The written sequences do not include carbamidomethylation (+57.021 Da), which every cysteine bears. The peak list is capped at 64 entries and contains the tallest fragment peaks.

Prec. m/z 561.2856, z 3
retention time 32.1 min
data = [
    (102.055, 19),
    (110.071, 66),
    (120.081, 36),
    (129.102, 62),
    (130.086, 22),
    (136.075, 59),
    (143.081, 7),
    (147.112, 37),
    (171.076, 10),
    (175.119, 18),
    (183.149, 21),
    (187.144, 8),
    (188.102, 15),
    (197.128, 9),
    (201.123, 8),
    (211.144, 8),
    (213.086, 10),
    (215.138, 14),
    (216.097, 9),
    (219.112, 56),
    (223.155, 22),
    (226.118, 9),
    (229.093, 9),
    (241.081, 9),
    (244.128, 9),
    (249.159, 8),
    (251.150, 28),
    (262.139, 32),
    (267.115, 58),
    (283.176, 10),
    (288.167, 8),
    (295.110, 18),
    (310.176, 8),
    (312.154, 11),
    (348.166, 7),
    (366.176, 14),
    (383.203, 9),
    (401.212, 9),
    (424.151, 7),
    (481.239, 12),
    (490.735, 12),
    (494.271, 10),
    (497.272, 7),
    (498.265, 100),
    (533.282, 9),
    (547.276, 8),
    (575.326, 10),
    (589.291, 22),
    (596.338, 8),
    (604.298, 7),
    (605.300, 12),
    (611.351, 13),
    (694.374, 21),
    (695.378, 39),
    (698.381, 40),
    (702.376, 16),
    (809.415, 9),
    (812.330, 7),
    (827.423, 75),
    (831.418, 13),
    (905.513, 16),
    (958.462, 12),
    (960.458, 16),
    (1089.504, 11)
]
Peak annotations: y1 = 147.112; y2 = 262.139; y5 = 589.291; y6 = 702.376; y7 = 831.418; y8 = 960.458; y9 = 1089.504; b2 = 251.150; b3 = 366.176; b4 = 494.271; b8 2+ = 490.735; b9 2+ = 547.276; b10 2+ = 604.298; y1-H2O = 129.102; y1-NH3 = 130.086; y2-H2O = 244.128; b3-H2O = 348.166; b5-H2O = 575.326; b5-H2O 2+ = 288.167; a2 = 223.155; Imm-E = 102.055; Imm-H = 110.071
Candidates:
* HLDKVEEELNNVDK (99%)
Modified residues: none
Explained intensity: 35%
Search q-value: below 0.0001
From protein: Oligomycin sensitivity conferral protein (LOC116305289, A0A6P8IVB4)
Neutral mass: 1680.835 Da
Order taken from the database: H1-L2, N11-V12
Likely also present: GKPDVVFQEDEEYK [z=3] - b3 = 283.176; y2 = 310.176; b5 = 497.272; b6 = 596.338; y6 = 812.330

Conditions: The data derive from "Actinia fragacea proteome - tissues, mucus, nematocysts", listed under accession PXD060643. The sample under study is from Actinia fragacea. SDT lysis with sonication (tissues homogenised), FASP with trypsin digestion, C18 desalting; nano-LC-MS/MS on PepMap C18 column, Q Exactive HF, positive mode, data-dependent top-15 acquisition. Sample conditions: material: nematocysts; extract: SDT buffer protein extract, trypsin digest. Digestion: trypsin. Instrument of acquisition: Q Exactive HF.